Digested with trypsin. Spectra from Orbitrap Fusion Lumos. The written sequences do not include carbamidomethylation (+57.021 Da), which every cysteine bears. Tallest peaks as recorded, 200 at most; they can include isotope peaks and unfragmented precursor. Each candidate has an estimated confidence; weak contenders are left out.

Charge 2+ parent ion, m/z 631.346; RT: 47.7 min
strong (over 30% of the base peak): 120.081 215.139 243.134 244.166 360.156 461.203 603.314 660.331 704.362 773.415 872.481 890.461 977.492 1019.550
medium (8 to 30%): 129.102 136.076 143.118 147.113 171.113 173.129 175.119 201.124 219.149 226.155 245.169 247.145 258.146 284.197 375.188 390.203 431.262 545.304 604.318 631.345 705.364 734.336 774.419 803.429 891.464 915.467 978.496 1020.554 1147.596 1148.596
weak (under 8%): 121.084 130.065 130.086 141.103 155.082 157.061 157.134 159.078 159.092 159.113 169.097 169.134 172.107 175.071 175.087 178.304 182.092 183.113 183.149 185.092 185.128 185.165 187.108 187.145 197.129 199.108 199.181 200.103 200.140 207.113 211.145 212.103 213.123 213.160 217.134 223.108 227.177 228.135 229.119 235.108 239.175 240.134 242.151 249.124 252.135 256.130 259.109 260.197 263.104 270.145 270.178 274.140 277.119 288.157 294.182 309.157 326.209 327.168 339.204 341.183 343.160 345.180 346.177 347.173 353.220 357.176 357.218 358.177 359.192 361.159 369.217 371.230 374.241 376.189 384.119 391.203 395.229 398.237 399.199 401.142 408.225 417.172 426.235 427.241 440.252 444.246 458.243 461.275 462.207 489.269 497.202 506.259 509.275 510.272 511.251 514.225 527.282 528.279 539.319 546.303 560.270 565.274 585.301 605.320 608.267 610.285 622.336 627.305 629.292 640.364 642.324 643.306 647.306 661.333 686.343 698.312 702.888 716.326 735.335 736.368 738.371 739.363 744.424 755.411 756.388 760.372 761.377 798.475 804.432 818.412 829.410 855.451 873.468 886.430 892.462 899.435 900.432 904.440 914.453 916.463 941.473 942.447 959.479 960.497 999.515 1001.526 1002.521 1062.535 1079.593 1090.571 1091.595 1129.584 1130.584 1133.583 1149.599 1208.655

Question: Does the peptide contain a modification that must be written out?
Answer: No, nothing to report.

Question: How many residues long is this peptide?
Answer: Length: 11 residues.

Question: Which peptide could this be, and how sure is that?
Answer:
1. LEFVLDNGNLK, probability 99%

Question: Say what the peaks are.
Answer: 120.081 imm. F | 121.084 imm. F isotope | 129.102 y1-H2O | 130.086 y1-NH3 | 147.113 y1 | 185.165 int(VL-CO) | 200.140 int(NL-CO) | 201.124 int(LD-CO) | 213.160 int(VL) | 215.139 a2 | 219.149 int(FV-CO) | 228.135 int(NL) | 229.119 int(LD) | 243.134 b2 | 247.145 int(FV) | 249.124 int(EF-CO) | 259.109 int(EF-H2O) | 260.197 y2 | 277.119 int(EF) | 343.160 int(LDN) | 357.218 y3-NH3 | 358.177 int(EFV-H2O) | 374.241 y3 | 376.189 int(EFV) | 390.203 b3 | 391.203 b3 isotope | 399.199 int(NGNL) | 401.142 int(DNGN) | 431.262 y4 | 461.275 a4 | 489.269 b4 | 528.279 y5-NH3 | 545.304 y5 | 546.303 y5 isotope | 622.336 p-H2O²⁺ | 631.345 p²⁺ | 642.324 y6-H2O | 643.306 y6-NH3 | 660.331 y6 | 661.333 y6 isotope | 755.411 y7-H2O | 756.388 y7-NH3 | 773.415 y7 | 774.419 y7 isotope | 855.451 y8-NH3 | 872.481 y8 | 1002.521 y9-NH3 | 1019.550 y9 | 1020.554 y9 isotope | 1130.584 y10-H2O | 1148.596 y10 | 1149.599 y10 isotope

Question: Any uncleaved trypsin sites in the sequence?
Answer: No missed sites.